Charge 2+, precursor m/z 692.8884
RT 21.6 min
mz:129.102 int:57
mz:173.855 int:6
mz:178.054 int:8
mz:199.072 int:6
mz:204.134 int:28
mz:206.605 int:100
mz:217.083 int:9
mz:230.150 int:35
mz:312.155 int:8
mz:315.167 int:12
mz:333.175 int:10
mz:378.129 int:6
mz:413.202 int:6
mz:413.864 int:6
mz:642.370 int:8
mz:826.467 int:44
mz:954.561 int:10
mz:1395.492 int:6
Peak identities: y1-H2O (129.102) | b2-H2O (199.072) | y2 (204.134) | b2 (217.083) | b3-H2O (312.155) | y3-H2O (315.167) | y3 (333.175) | b4-H2O (413.202) | y6 (642.370) | y8 (826.467) | y9 (954.561)
Hits:
* ESITKPSPIVEGK: 99%
Intensity explained: 54%
Bonds covered: 6 of 12

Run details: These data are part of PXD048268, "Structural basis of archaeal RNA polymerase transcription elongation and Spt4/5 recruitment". Derived from Pyrococcus furiosus. Digestion was done with trypsin. What were the spectra measured on? Q Exactive HF.